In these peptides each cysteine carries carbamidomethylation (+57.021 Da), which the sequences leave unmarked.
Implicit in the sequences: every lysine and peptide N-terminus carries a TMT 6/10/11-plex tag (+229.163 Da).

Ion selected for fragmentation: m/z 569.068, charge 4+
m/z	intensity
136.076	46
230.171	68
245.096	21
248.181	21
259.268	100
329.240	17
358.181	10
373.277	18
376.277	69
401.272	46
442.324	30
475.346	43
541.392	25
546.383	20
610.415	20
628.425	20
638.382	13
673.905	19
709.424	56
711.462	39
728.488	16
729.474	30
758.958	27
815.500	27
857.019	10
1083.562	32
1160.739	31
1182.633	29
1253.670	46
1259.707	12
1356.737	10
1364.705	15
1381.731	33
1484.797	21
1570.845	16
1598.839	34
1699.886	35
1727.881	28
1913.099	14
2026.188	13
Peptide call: no peptide assigned

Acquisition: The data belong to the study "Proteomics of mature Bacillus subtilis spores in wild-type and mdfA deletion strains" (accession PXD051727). Organism: Bacillus subtilis PY79. Recorded for this sample: strain: PY79; material: mature spores; extract: high pH reversed-phase peptide fraction; fraction: 6. Digest: trypsin. Acquisition was done on Orbitrap Fusion.